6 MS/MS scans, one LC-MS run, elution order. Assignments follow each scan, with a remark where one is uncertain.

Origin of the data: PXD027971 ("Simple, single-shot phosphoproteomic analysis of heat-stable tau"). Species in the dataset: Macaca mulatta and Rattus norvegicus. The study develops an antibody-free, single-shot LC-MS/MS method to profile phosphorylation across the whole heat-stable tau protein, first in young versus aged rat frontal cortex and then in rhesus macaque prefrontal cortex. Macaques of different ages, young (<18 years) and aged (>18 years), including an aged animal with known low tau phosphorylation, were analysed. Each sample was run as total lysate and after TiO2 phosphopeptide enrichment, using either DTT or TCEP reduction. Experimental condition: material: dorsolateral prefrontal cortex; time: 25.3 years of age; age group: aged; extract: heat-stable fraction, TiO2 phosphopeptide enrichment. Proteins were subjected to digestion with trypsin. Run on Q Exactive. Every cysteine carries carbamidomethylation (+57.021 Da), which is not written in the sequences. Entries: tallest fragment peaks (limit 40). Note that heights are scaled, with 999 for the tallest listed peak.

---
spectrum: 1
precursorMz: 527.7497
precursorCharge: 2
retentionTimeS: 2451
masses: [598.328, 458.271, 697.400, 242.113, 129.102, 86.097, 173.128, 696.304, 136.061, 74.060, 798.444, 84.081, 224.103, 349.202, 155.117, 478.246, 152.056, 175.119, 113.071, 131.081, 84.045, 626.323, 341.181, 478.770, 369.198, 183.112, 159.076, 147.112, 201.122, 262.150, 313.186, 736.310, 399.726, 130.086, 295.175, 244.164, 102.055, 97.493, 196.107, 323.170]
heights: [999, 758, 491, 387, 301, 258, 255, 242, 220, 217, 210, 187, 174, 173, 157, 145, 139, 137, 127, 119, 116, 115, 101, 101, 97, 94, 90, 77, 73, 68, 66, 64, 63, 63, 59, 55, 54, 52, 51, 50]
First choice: ASTVS(+79.97)APVSR
Certainty: 0.99
Formula: C40H72N13O18P; Observed mass: 1053.485 Da; Stretches of unproven order: A1-S2, T3-V4, S5-A6, P7-V8
Explained peaks: {"175.119": "y1", "262.150": "y2", "458.271": "y4", "696.304": "y6", "159.076": "b2", "598.328": "y6-H3PO4", "697.400": "y7-H3PO4", "349.202": "y7-H3PO4^2+", "798.444": "y8-H3PO4", "399.726": "y8-H3PO4^2+", "242.113": "b3-H2O", "341.181": "b4-H2O", "131.081": "a2", "173.128": "int(TV-CO)", "183.112": "int(TV-H2O)", "201.122": "int(TV)", "74.060": "immonium T"}

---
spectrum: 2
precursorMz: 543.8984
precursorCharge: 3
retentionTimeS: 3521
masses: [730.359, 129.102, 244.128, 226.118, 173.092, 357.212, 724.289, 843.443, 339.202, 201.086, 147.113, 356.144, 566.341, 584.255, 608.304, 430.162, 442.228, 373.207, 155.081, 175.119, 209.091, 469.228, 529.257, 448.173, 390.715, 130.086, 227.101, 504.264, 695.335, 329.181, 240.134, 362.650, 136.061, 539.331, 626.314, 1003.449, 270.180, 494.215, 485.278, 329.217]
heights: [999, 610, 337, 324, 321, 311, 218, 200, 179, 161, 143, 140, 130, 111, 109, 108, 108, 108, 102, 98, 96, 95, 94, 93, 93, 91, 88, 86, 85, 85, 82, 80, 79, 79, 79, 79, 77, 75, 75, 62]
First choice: AEEKAPS(+79.97)LPSS(+79.97)PEK
Certainty: 0.90
Alternative assignments: AEEKAPS(+79.97)LPS(+79.97)SPEK, 0.05
Same sequence; the site is what is uncertain.
Formula: C63H106N16O30P2; Observed mass: 1628.673 Da; Stretches of unproven order: A1-E2, E3-A5, S7-L8, S10-S11, P12-E13
Explained peaks (best match): {"147.113": "y1", "373.207": "y3", "724.289": "y6", "362.650": "y6^2+", "201.086": "b2", "529.257": "b5", "626.314": "b6", "1003.449": "b9", "129.102": "y1-H2O", "130.086": "y1-NH3", "442.228": "y4-H3PO4", "608.304": "b6-H2O", "695.335": "b7-H3PO4", "173.092": "a2", "329.181": "int(EKA)"}
Probably mixed in: DKIPEEIDK [z=2] - b2 244.128, b3 357.212, y4 504.264, y6 730.359, y7 843.443

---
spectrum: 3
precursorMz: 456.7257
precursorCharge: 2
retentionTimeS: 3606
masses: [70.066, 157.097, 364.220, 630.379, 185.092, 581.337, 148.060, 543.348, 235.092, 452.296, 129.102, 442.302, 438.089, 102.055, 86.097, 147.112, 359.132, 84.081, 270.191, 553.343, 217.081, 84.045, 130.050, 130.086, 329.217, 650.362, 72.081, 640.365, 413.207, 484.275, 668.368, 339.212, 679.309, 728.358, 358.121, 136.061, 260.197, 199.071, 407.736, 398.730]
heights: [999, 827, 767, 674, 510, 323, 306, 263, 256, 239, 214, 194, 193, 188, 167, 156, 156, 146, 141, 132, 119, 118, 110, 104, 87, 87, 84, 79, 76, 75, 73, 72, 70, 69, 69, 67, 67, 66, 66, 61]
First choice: SPSTIS(+79.97)LK
Certainty: 0.98
Formula: C36H66N9O16P; Observed mass: 911.437 Da; Stretches of unproven order: S3-S6
Explained peaks: {"147.112": "y1", "260.197": "y2", "728.358": "y6", "413.207": "y7^2+", "185.092": "b2", "129.102": "y1-H2O", "130.086": "y1-NH3", "329.217": "y3-H3PO4", "442.302": "y4-H3PO4", "543.348": "y5-H3PO4", "630.379": "y6-H3PO4", "364.220": "y7-H3PO4^2+", "157.097": "a2", "407.736": "p-H3PO4^2+", "679.309": "int(PSTIS(+79.97)L)", "70.066": "immonium P", "84.081": "immonium K-NH3", "86.097": "immonium L/I"}

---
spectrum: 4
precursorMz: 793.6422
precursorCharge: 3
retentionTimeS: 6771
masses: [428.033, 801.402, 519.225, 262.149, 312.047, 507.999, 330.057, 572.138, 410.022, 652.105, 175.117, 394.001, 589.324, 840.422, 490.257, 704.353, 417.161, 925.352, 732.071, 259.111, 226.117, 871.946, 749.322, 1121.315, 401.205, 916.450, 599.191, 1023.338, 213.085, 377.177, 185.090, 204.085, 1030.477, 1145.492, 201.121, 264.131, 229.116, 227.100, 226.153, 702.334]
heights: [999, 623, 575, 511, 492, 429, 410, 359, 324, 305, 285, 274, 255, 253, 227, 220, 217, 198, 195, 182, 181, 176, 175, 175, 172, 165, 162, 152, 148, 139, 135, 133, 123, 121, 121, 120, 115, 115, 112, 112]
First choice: HYLS(+79.97)S(+79.97)EDELDDNPDVLDSR
Certainty: 0.50
Alternative assignments: HY(+79.97)LS(+79.97)SEDELDDNPDVLDSR, 0.25; HY(+79.97)LSS(+79.97)EDELDDNPDVLDSR, 0.25
Same sequence; the site is what is uncertain.
Observed mass: 2377.905 Da
Explained peaks (best match): {"175.117": "y1", "262.149": "y2", "377.177": "y3", "490.257": "y4", "589.324": "y5", "704.353": "y6", "801.402": "y7", "401.205": "y7^2+", "1030.477": "y9", "1145.492": "y10", "1121.315": "b8", "1023.338": "b8-H3PO4"}

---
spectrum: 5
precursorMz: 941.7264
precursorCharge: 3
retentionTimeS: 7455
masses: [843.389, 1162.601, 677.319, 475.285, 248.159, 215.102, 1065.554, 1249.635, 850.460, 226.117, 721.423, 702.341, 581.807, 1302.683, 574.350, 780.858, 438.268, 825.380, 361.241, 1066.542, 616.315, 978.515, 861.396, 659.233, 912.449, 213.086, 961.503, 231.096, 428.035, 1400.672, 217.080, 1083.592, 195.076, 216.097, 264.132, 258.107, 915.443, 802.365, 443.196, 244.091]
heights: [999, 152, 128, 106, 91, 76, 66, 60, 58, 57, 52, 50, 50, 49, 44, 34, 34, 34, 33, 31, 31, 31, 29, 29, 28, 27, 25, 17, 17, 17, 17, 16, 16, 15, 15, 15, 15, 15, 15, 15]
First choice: DVMS(+79.97)DETNNEETESPSQEFVNITK
Certainty: 0.50
Alternative assignments: DVMSDETNNEETES(+79.97)PSQEFVNITK, 0.25; DVMSDET(+79.97)NNEETESPSQEFVNITK, 0.15; DVMSDETNNEET(+79.97)ESPSQEFVNITK, 0.10
Same sequence; the site is what is uncertain.
Observed mass: 2822.157 Da
Explained peaks (best match): {"248.159": "y2", "361.241": "y3", "475.285": "y4", "574.350": "y5", "721.423": "y6", "850.460": "y7", "978.515": "y8", "1065.554": "y9", "1162.601": "y10", "581.807": "y10^2+", "1249.635": "y11", "215.102": "b2", "961.503": "y8-NH3", "616.315": "y11-H2O^2+", "659.233": "b6-H3PO4"}

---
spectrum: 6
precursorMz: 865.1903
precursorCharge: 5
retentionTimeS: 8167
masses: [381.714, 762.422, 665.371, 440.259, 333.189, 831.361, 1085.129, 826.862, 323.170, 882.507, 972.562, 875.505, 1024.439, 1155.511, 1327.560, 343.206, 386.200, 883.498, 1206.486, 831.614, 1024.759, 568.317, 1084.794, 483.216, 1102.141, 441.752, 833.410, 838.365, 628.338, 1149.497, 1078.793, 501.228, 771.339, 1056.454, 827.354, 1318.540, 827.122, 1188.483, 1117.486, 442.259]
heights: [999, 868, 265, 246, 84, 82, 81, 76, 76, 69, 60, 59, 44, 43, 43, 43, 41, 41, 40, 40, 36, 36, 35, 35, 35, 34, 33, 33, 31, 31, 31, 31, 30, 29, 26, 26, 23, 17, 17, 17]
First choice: EKQDTAESSDDFGSQLRHDYVEDSSEGGLS(+79.97)PLPPQPPAR
Certainty: 0.70
Alternative assignments: EKQDTAESSDDFGSQLRHDYVEDSS(+79.97)EGGLSPLPPQPPAR, 0.05; EKQDTAESSDDFGSQLRHDYVEDS(+79.97)SEGGLSPLPPQPPAR, 0.05
Same sequence; the site is what is uncertain.
Observed mass: 4320.915 Da
Explained peaks (best match): {"343.206": "y3", "440.259": "y4", "568.317": "y5", "665.371": "y6", "333.189": "y6^2+", "762.422": "y7", "381.714": "y7^2+", "875.505": "y8", "972.562": "y9", "386.200": "b3", "501.228": "b4", "483.216": "b4-H2O", "1318.540": "b23-NH3^2+", "323.170": "int(PPQ)"}